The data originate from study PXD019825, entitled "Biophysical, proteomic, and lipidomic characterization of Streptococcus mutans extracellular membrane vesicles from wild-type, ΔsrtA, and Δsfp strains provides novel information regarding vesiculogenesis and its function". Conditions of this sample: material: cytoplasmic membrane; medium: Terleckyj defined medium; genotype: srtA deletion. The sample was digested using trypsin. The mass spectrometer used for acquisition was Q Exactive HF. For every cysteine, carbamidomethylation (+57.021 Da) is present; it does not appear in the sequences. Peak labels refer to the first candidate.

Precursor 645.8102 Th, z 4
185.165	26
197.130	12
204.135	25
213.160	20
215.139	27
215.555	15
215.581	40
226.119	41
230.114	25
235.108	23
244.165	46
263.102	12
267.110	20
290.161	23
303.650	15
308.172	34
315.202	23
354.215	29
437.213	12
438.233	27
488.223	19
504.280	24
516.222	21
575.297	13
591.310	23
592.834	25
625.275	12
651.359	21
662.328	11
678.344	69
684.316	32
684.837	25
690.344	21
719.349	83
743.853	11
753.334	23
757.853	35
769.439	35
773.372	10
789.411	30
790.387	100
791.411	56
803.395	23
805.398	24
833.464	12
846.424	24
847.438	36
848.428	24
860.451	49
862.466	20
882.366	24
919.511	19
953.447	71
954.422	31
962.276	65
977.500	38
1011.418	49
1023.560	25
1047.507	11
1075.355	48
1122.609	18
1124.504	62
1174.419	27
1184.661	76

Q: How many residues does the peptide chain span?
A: The peptide is 22 residues long.

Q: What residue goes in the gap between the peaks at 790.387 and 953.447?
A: The two peaks differ by 163.060; this matches tyrosine (Y), residue mass 163.063.

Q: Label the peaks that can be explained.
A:
790.387  y7
719.349  y6
953.447  y8
1124.504  b10
1011.418  b9
757.853  b13++
308.172  b3
684.316  b12++
438.233  y3
504.280  int IKDF
753.334  b7
290.161  b3-H2O
516.222  int SHYQ
575.297  y4
437.213  b4
625.275  b6
662.328  y5

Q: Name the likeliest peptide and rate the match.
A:
1) GLHEGMQEEIKDFIYAGSHYQK: secure
Another precursor seems to contribute: VADEKFVAVDALSFEAPK, 3+, precursor 646.01. Ions: y2 244.165, y3 315.202, y5 591.310, y6 678.344, b6 690.344, b7 789.411, b8 860.451, y8 862.466, y9 977.500